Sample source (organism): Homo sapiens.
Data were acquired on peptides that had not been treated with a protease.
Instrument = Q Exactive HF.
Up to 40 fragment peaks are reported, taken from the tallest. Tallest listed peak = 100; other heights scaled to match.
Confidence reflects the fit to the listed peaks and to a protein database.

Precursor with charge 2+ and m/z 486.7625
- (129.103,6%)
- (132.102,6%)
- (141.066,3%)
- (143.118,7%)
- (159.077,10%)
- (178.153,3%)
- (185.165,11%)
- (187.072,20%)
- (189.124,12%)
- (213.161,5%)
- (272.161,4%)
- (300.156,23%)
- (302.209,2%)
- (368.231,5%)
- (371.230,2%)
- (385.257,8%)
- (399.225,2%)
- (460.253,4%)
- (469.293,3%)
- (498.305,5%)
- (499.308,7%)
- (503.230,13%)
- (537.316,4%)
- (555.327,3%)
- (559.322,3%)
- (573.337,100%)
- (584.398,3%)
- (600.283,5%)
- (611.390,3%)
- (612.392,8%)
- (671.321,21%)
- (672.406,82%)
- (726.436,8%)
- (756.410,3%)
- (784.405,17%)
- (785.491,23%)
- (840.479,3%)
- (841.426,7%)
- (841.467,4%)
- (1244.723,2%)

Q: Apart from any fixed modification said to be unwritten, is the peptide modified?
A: No, none.

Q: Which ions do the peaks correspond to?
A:
mz,ion
132.102,y(1) +I
189.124,y(2) +G
302.209,y(3) +L
503.230,b(4)
600.283,b(5) +P
671.321,b(6) +A
784.405,b(7) +L
841.426,b(8) +G
756.410,a(7)

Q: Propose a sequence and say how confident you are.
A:
  KEMNPALGI	confident, 99%

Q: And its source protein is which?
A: T-complex protein 1 subunit epsilon (CCT5, P48643), residues 483 to 491.

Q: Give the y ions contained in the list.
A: y1, y2 and y3.